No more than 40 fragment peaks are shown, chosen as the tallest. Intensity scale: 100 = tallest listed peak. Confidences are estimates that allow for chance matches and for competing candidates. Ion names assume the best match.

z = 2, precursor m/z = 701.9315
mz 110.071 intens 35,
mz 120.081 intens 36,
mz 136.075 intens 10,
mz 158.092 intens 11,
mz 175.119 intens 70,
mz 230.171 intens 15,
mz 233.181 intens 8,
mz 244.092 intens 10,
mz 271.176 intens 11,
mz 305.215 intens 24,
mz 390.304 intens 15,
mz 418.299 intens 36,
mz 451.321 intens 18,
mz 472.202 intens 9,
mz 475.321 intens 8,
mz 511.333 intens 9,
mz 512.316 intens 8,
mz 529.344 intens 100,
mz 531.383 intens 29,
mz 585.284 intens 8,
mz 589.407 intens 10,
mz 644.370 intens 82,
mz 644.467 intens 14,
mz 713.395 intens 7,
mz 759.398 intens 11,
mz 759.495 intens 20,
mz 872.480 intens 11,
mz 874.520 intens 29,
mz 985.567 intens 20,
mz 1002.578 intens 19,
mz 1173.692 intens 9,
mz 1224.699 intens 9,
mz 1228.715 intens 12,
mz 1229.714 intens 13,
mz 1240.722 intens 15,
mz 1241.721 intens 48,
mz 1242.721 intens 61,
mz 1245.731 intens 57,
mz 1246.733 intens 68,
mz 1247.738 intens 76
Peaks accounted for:
m/z 175.119: y1 +R
m/z 529.344: y4 +QLL
m/z 644.370: y5 +D
m/z 759.398: y6 +D
m/z 872.480: y7 +I
m/z 985.567: y8 +L
m/z 418.299: b1 +[TMTpro]-L
m/z 531.383: b2 +L
m/z 644.467: b3 +I
m/z 759.495: b4 +D
m/z 874.520: b5 +D
m/z 1002.578: b6 +Q
m/z 158.092: y1-NH3
m/z 271.176: y2-NH3
m/z 511.333: y4-H2O
m/z 512.316: y4-NH3
m/z 390.304: a1
m/z 244.092: internal DQ
m/z 472.202: internal IDDQ
m/z 305.215: tag ion
Potential peptides:
  [TMTpro]-LLIDDQLLR (prob. 0.99)
Molecular formula: C57[13C]7H112N14[15N]2O18 | Theoretical neutral mass: 1401.8516 Da | Matched intensity: 51% | Backbone bonds with an ion: 7 of 8 | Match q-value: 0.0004 | Organism: Homo sapiens | Order not fixed by the main ion series: none

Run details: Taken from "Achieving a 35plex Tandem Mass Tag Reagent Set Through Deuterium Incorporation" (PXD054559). Organism(s): Homo sapiens. Conditions of this sample: material: cells. Digestion: trypsin. Fragmented by HCD.